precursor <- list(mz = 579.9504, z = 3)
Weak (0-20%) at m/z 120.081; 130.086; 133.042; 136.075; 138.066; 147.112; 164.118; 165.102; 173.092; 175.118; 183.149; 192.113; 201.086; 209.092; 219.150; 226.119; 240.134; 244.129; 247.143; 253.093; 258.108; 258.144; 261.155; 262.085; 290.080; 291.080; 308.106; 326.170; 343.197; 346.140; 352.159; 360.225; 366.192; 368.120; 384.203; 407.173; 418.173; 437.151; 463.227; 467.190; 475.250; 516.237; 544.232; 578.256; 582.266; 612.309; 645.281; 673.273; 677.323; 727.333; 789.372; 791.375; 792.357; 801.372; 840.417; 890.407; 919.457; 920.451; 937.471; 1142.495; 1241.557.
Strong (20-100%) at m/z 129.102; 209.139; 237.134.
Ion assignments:
* 147.112 = y1 +K
* 261.155 = y2 +N
* 360.225 = y3 +V
* 475.250 = y4 +D
* 612.309 = y5 +H
* 727.333 = y6 +D
* 840.417 = y7 +I
* 937.471 = y8 +P
* 237.134 = b2 +HV
* 384.203 = b3 +F
* 544.232 = b4 +C[+57.0215]
* 673.273 = b5 +E
* 801.372 = b6 +K
* 129.102 = y1-18
* 130.086 = y1-17
* 244.129 = y2-17
* 343.197 = y3-17
* 919.457 = y8-18
* 920.451 = y8-17
* 366.192 = b3-18
* 209.139 = a2
* 516.237 = a4
* 645.281 = a5
* 219.150 = int. VF-28
* 240.134 = int. EK-18
* 247.143 = int. VF
* 253.093 = int. DH
* 258.144 = int. EK
* 262.085 = int. C[+57.0215]E-28
* 290.080 = int. C[+57.0215]E
* 308.106 = int. FC[+57.0215]
* 326.170 = int. PID
* 352.159 = int. HDV
* 368.120 = int. DHD
* 407.173 = int. VFC[+57.0215]
* 418.173 = int. C[+57.0215]EK
* 437.151 = int. FC[+57.0215]E
* 463.227 = int. PIDH
* 467.190 = int. DHDV
* 578.256 = int. PIDHD
* 677.323 = int. PIDHDV
* 120.081 = immonium F
* 133.042 = immonium C(cam)
What it could be:
* HVFC[+57.0215]EKPIDHDVNK (very high)
Modifications: carbamidomethylation on C4 | Mass error: -0.6 ppm | Backbone bonds with an ion: 12 of 13 | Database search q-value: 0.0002 | Measured neutral mass: 1736.829 Da | Order not shown by the fragments: H1-V2

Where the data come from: The digest was prepared with trypsin. Data were collected with HCD fragmentation on Q Exactive HF.